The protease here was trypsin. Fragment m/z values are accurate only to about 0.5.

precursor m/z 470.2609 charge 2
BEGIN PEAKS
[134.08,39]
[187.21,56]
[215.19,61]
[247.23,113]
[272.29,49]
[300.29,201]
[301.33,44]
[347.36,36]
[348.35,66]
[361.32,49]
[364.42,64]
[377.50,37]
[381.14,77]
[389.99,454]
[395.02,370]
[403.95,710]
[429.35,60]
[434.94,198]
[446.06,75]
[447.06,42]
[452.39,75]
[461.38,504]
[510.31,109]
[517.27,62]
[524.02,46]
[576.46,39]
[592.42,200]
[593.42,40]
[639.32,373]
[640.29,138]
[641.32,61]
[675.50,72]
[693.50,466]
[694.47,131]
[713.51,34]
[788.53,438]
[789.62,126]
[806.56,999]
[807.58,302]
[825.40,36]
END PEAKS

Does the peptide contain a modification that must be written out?
No modification to report.

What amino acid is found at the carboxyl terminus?
Aspartate, i.e. D.

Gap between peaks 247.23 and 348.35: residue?
Measured gap 101.12 versus residue mass 101.05: a match to threonine (T).

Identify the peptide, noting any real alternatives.
1. IIHVETLD [98%]

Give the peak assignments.
y1 = 134.08 | y2 = 247.23 | y3 = 348.35 | b3 = 364.42 | b7 2+ = 403.95 | precursor-H2O 2+ = 461.38 | y5 = 576.46 | b5 = 592.42 | b5 isotope = 593.42 | b6-H2O = 675.50 | b6 = 693.50 | b6 isotope = 694.47 | y6 = 713.51 | b7-H2O = 788.53 | b7-H2O isotope = 789.62 | b7 = 806.56 | b7 isotope = 807.58

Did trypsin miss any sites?
No site was missed.